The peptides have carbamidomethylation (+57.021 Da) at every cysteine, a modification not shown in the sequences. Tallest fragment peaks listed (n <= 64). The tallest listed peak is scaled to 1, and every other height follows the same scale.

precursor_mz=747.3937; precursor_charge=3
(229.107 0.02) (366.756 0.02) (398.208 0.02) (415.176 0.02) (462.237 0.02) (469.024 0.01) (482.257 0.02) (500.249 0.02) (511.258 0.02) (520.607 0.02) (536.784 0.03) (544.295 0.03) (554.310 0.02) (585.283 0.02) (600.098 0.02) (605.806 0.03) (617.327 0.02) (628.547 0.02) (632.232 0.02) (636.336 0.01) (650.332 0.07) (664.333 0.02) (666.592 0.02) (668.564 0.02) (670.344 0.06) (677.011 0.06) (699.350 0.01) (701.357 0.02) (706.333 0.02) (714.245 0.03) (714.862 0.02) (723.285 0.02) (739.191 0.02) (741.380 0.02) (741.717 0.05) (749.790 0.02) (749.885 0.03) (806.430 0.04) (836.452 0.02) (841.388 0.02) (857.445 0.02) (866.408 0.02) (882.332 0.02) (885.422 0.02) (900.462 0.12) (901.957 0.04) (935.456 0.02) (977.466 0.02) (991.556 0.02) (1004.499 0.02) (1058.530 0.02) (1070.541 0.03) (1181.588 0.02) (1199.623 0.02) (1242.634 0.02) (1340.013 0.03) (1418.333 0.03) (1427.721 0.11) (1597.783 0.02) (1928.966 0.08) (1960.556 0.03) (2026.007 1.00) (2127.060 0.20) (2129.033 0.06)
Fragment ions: 2026.007 y(20), 2127.060 y(21), 900.462 y(18)++, 1427.721 y(14), 1928.966 y(19), 650.332 y(13)++, 741.717 p-NH3+++, 806.430 y(16)++, 749.885 y(15)++, 1004.499 y(20)-H2O++, 836.452 y(8), 1242.634 y(12), 741.380 p-H2O+++, 636.336 y(6)
What it could be: {"LTPESTIAQGTAPHTVGFVEGK": "99%"}
Molecular formula: C99H158N26O33 | Calculated mass: 2239.1485 Da | Error: +4.8 ppm | Share of listed intensity explained: 61% | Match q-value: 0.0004 | Order taken from the database: S5-T6, T11-H14, T15-V16, G17-K22

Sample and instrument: Protease for the digest: trypsin. Data acquired on timsTOF Pro.